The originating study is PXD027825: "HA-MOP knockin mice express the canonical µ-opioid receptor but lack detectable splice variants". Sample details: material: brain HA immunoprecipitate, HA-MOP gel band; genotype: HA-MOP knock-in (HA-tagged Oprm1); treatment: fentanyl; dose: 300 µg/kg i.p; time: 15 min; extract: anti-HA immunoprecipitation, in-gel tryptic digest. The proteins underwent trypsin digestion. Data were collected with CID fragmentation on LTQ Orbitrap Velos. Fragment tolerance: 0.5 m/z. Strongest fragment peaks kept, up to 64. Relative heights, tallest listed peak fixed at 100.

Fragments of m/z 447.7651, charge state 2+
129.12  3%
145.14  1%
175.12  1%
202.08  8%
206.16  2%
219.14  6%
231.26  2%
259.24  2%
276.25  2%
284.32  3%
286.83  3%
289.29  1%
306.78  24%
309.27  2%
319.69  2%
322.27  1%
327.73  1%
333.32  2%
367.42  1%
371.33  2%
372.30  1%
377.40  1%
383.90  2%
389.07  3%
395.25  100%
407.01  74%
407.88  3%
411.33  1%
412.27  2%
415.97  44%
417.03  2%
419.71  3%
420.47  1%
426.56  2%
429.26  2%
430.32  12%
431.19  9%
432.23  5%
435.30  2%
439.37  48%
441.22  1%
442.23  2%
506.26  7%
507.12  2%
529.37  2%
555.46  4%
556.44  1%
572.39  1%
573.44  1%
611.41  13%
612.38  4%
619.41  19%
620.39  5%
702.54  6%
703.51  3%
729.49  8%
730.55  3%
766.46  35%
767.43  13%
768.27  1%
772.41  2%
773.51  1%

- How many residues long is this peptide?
  7 amino acid residues.

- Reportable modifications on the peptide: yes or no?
  Yes, it is modified: oxidation on M6.

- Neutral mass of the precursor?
  Take the m/z, subtract 1.00728, multiply what remains by 2, and you get 893.516 Da.

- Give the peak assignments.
  259.24 -> b2-17 | 276.25 -> b2 | 389.07 -> b3 | 435.30 -> y3 | 442.23 -> b4-18 | 506.26 -> y4 | 507.12 -> y4 iso1 | 555.46 -> b5-18 | 619.41 -> y5 | 620.39 -> y5 iso1 | 702.54 -> b6-18 | 766.46 -> y6 | 767.43 -> y6 iso1

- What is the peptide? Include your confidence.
  KFLALM(ox)R
Conf.: 99%